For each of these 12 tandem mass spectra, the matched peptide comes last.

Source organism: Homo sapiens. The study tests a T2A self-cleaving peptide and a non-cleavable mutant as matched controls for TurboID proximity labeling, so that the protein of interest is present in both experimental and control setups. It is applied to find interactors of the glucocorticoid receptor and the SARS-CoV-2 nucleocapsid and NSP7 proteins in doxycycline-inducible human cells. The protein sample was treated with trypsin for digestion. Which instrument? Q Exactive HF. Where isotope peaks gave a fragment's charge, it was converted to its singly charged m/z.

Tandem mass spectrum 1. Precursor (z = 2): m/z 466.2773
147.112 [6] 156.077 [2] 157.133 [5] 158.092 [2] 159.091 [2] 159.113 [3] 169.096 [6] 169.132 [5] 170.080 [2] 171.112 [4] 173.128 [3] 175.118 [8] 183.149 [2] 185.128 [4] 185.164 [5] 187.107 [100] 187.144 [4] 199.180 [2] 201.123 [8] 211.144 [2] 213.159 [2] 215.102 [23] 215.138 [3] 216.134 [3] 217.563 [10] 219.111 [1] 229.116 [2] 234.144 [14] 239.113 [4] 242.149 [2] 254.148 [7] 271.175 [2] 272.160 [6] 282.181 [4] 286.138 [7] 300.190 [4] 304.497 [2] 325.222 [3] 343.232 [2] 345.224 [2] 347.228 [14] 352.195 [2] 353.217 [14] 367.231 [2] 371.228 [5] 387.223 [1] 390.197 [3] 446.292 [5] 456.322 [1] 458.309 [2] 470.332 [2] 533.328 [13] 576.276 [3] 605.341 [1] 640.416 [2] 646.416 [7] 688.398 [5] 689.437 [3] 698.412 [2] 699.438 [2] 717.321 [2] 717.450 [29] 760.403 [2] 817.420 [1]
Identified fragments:
y1	147.112
y2	234.144
y3	347.228
y4	446.292
y5	533.328
y6	646.416
y7	717.450
b2	215.102
b3	286.138
b7	698.412
y2-H2O	216.134
y4-NH3++	215.138
y7-H2O	699.438
a2	187.107
internal-AL-CO	157.133
internal-VA	171.112
internal-LS-CO	173.128
internal-AL	185.128
internal-VL-CO	185.164
internal-LS	201.123
internal-VL	213.159
internal-ALS-H2O	254.148
internal-ALS	272.160
internal-LSV-H2O	282.181
internal-LSV	300.190
internal-VALS	371.228
internal-SVLS	387.223
Proposed peptide: DVALSVLSK - high
Matched intensity: 71%
Backbone bonds with an ion: 7 of 8
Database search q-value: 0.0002

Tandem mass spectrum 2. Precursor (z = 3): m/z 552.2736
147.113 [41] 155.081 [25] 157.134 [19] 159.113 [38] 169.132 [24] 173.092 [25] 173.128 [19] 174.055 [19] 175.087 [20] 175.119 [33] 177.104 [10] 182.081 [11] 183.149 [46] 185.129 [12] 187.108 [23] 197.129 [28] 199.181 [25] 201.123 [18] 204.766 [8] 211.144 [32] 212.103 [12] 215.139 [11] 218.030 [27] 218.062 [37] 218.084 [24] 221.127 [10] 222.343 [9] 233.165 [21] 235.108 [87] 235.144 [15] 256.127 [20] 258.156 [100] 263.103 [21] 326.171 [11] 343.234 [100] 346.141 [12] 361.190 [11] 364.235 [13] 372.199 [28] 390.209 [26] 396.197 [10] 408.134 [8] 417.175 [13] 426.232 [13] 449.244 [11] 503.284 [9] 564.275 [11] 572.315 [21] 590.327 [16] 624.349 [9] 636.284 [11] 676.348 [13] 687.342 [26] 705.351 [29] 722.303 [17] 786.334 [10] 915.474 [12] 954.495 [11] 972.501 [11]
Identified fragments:
y1	175.119
y3	390.209
y4	503.284
y5	590.327
y6	705.351
y8	915.474
y9	972.501
b2	263.103
y2-H2O	258.156
y3-H2O	372.199
y5-H2O	572.315
y6-H2O	687.342
y8-H2O++	449.244
y9-H2O	954.495
b3-H2O	346.141
b4-H2O	417.175
b7-H2O	722.303
a2	235.108
internal-PLD	326.171
Proposed peptide: DFTATFGPLDSLNTR - high
Matched intensity: 37%
Backbone bonds with an ion: 8 of 14
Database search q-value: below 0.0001

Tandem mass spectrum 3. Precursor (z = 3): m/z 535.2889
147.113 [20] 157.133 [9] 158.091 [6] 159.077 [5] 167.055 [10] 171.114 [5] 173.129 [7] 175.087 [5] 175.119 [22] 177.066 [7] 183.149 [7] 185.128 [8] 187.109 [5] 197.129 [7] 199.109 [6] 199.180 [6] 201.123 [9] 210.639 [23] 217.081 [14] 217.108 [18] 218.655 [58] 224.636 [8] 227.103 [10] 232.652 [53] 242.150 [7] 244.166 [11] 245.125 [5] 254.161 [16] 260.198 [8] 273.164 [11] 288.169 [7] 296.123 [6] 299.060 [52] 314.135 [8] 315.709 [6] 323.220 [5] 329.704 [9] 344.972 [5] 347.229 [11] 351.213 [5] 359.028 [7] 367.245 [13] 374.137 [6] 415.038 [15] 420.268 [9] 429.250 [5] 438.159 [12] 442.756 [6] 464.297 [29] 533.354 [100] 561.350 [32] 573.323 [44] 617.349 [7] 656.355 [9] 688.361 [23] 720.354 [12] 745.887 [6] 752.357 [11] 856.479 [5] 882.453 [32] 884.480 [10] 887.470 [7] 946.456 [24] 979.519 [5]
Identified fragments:
y1	147.113
y2	260.198
y3	347.229
y5	573.323
y6	720.354
y8	946.456
y13++	745.887
b3	367.245
b4	464.297
b4++	232.652
b5	561.350
b6++	329.704
b8++	442.756
y8-CH4SO	882.453
y12-H2O++	688.361
b3-H2O++	175.119
a2	183.149
a5	533.354
internal-PES-H2O	296.123
internal-PES	314.135
internal-PRP	351.213
internal-PEM[+15.9949]	374.137
Proposed peptide: LPRPPPPEM[+15.9949]PESLK - high
Matched intensity: 51%
Backbone bonds with an ion: 10 of 13
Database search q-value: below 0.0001

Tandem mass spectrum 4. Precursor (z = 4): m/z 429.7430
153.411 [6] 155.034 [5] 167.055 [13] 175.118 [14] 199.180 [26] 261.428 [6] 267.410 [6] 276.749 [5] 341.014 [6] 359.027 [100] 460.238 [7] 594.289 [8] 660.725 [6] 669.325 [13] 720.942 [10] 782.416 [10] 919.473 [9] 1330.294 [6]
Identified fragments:
y1	175.118
y5	669.325
y6	782.416
y7	919.473
y7++	460.238
a2	199.180
Proposed peptide: LLILDEVHLLHEDR via the M+1 peak - fairly high
Matched intensity: 31%
Backbone bonds with an ion: 4 of 13

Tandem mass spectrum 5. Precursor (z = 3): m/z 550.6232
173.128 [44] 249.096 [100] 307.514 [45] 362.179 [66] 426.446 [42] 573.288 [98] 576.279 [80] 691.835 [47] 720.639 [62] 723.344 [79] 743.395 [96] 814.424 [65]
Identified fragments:
y5	573.288
y7	743.395
y8	814.424
b2	249.096
b3	362.179
b5	576.279
b6	723.344
Proposed peptide: [-17.0265]-QHLVDFLAAVGGHFR - high
Matched intensity: 71%
Backbone bonds with an ion: 7 of 14
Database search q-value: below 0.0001

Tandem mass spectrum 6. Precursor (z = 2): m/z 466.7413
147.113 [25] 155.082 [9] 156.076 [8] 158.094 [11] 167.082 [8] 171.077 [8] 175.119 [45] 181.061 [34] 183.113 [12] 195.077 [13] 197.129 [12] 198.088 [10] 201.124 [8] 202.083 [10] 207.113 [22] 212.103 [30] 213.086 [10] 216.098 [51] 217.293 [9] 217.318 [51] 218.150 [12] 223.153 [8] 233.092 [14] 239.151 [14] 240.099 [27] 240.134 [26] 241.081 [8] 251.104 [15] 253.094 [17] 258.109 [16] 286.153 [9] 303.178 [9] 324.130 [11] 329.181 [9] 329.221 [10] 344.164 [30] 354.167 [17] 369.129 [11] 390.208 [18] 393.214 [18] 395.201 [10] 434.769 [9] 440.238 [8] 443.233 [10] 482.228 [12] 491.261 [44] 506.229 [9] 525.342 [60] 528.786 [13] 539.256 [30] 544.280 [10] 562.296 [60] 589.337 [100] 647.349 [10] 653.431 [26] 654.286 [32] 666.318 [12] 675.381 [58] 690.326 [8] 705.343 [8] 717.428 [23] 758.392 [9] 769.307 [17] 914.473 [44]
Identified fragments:
y1	175.119
y2	303.178
y3	390.208
y4	491.261
y5	562.296
y6	675.381
b2	258.109
y1-NH3	158.094
y2-NH3	286.153
y5-H2O	544.280
b2-H2O	240.099
b2-NH3	241.081
b3-NH3	354.167
Proposed peptide: QELATSQR - high
Matched intensity: 25%
Backbone bonds with an ion: 6 of 7
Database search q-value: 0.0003

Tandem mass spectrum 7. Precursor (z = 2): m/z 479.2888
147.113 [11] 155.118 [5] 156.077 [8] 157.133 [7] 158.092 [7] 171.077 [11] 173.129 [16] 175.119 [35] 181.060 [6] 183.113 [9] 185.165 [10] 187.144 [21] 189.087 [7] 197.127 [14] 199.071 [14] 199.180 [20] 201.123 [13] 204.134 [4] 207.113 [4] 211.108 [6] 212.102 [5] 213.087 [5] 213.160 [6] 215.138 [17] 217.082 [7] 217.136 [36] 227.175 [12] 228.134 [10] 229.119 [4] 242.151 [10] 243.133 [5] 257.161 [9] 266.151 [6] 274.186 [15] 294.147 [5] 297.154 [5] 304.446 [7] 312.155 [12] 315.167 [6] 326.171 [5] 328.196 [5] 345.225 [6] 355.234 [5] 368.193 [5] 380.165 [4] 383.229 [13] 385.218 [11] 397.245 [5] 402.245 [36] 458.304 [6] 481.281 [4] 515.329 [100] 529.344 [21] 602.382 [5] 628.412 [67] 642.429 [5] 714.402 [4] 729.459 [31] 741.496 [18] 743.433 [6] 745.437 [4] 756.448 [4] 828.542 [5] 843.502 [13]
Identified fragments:
y1	175.119
y2	274.186
y3	402.245
y4	515.329
y5	628.412
y6	741.496
b2	217.082
y1-NH3	158.092
y2-NH3	257.161
y3-NH3	385.218
b2-H2O	199.071
b3-H2O	312.155
a2	189.087
internal-SL-CO	173.129
internal-SL-H2O	183.113
internal-LL-CO	199.180
internal-SL	201.123
internal-LL	227.175
internal-QV	228.134
internal-LQ	242.151
internal-LLQ	355.234
Proposed peptide: ESLLLQVR - high
Matched intensity: 54%
Backbone bonds with an ion: 6 of 7
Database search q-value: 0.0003

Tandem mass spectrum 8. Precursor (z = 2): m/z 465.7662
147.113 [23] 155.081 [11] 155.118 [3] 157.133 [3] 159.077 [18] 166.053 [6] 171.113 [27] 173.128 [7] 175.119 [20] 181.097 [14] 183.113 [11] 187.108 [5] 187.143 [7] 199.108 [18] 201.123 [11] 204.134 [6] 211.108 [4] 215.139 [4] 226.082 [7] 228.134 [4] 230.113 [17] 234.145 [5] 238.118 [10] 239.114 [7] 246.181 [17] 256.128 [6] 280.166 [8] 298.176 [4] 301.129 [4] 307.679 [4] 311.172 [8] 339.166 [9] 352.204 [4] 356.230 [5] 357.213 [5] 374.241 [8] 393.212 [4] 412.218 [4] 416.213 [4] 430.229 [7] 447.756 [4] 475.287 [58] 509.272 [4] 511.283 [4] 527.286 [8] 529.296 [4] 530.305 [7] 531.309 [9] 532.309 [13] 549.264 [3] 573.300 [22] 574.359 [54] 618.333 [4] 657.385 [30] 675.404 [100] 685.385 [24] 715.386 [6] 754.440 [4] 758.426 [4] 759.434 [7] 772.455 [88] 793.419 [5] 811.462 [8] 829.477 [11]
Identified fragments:
y1	147.113
y2	246.181
y3	374.241
y4	475.287
y5	574.359
y6	675.404
y7	772.455
y8	829.477
b2	159.077
b3	256.128
y3-H2O	356.230
y3-NH3	357.213
y7-H2O	754.440
y8-H2O	811.462
b3-H2O	238.118
b4-H2O	339.166
a3	228.134
internal-GP	155.081
internal-PT-CO	171.113
internal-TV-CO	173.128
internal-PT-H2O	181.097
internal-TV-H2O	183.113
internal-PT	199.108
internal-TV	201.123
internal-TQ	230.113
internal-PTV-H2O	280.166
internal-PTV	298.176
internal-TVTQ	430.229
internal-PTVTQ	527.286
Proposed peptide: TGPTVTQVK - high
Matched intensity: 69%
Backbone bonds with an ion: 8 of 8
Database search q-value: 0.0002

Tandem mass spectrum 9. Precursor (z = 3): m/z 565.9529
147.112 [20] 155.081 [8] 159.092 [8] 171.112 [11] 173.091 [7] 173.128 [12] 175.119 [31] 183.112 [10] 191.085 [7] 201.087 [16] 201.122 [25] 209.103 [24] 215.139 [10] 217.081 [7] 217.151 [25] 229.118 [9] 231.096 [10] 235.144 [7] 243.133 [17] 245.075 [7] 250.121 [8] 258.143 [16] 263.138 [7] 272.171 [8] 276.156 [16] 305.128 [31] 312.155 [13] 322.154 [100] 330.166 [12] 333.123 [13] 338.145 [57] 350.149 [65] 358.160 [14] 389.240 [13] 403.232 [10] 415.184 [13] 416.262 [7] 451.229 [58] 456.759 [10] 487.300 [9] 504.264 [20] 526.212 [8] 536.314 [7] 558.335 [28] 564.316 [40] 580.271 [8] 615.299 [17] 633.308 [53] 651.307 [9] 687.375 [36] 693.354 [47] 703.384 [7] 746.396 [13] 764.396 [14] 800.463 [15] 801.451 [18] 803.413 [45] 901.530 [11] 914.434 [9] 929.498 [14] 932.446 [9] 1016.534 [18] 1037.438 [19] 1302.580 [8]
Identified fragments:
y1	147.112
y2	276.156
y3	389.240
y4	504.264
y5	633.308
y6	746.396
y7	803.413
y8	932.446
b2	209.103
b3	338.145
b4	451.229
b5	564.316
b6	693.354
b7	764.396
y2-H2O	258.143
y5-H2O	615.299
y8-H2O	914.434
internal-IED	358.160
internal-GIED	415.184
Proposed peptide: AHELIEAEGIEDIEK - high
Matched intensity: 41%
Backbone bonds with an ion: 13 of 14
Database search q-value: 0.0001

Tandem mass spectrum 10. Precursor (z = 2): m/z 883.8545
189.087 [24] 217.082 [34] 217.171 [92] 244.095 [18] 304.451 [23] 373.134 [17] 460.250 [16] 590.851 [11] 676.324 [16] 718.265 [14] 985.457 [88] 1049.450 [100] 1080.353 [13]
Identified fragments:
y4	460.250
y6	676.324
y9	1049.450
b2	217.082
b6	718.265
y9-CH4SO	985.457
a2	189.087
internal-EN	244.095
internal-EEN	373.134
Proposed peptide: SEENEEPM[+15.9949]ETDQNAK - fairly high
Matched intensity: 70%
Backbone bonds with an ion: 4 of 14
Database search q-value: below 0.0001

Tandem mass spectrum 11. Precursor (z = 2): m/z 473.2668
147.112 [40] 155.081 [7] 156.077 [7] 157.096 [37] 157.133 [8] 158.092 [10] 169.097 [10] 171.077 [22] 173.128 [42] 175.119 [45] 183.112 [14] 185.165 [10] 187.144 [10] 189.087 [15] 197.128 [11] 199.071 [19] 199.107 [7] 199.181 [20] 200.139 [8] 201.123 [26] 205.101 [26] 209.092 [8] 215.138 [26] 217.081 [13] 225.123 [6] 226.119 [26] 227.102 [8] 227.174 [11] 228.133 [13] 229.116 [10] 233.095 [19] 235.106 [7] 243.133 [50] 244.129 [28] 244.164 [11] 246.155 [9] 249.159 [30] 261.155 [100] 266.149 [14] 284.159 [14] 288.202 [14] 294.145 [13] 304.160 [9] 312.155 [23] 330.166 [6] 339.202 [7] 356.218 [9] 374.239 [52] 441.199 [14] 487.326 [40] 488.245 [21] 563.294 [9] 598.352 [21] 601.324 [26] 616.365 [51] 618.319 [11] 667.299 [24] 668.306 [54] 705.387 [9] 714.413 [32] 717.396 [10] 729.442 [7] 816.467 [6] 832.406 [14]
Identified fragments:
y1	147.112
y2	261.155
y3	374.239
y4	487.326
y4++	244.164
y5	616.365
y6	729.442
b2	217.081
b3	330.166
y2-NH3	244.129
y5-H2O	598.352
y6-H2O++	356.218
b2-H2O	199.071
b3-H2O	312.155
b4-H2O	441.199
a2	189.087
Proposed peptide: ESIEIINK - high
Matched intensity: 35%
Backbone bonds with an ion: 6 of 7
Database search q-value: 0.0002

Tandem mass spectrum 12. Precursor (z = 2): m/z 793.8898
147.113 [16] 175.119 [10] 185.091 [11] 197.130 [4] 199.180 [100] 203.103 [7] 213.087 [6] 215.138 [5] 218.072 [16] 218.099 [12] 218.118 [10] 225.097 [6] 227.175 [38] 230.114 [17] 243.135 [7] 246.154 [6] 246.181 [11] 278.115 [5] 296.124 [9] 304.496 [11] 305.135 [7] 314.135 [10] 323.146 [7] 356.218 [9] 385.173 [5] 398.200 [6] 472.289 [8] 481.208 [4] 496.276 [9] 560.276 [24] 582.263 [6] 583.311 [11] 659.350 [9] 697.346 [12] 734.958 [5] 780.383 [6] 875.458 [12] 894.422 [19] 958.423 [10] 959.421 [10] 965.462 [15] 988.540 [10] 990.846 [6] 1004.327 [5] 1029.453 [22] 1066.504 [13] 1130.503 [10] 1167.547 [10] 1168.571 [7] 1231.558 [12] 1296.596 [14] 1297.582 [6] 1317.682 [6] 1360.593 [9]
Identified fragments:
y1	147.113
y2	246.181
y4	496.276
y5	583.311
y6	697.346
y8	958.423
y9	1029.453
y10	1130.503
y11	1231.558
y12	1360.593
b2	227.175
b3	356.218
y7-CH4SO	780.383
y9-CH4SO	965.462
y12-CH4SO	1296.596
a2	199.180
internal-TT-H2O	185.091
internal-TT	203.103
internal-IE-CO	215.138
internal-IE	243.135
y8 13C	959.421
Proposed peptide: LIETTANM[+15.9949]NSSYVK - high
Matched intensity: 53%
Backbone bonds with an ion: 10 of 13
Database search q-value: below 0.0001